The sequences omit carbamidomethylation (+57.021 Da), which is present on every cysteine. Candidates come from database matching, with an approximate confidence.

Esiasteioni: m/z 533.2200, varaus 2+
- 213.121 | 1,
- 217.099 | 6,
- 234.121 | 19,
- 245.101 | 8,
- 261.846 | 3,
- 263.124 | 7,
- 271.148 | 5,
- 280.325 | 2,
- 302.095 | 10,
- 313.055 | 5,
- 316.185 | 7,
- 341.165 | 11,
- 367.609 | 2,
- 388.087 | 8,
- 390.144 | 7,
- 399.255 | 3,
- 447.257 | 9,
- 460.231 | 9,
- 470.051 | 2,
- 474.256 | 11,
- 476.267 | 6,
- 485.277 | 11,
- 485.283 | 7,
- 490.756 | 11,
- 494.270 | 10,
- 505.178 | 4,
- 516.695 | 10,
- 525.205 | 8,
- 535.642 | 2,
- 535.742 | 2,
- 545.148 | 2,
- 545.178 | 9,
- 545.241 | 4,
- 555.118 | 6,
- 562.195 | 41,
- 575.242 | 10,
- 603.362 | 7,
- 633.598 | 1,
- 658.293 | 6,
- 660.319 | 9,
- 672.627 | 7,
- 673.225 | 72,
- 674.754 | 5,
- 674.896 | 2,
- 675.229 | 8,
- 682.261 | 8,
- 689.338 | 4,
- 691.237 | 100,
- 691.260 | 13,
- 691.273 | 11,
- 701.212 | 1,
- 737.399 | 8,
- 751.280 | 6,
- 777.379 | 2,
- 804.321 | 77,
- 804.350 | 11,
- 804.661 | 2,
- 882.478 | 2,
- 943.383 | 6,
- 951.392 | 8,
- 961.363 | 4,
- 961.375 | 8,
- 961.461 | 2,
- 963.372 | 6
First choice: NFIEGDY[Phospho]K
Probability: 0.99
Modifications: phosphorylation on Y7
Precursor mass error: +3.6 ppm
Share of listed intensity explained: 46%
Bond coverage: 6 of 7
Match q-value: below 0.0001
From protein: Endophilin-B1 (SH3GLB1, Q9Y371)
Taxon: Homo sapiens
Precursor neutral mass: 1064.425 Da
Annotation: 390.14 -> y2 | 505.18 -> y3 | 562.20 -> y4 | 658.29 -> b6-H2O | 673.23 -> y5-H2O | 691.24 -> y5 | 804.32 -> y6 | 951.39 -> y7

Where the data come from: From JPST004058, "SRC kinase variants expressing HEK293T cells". The biological source of the sample is Homo sapiens. Recorded for this sample: strain: HEK293T; material: cell lysate; extract: TiO2 phosphopeptide enrichment. Cleaved with trypsin.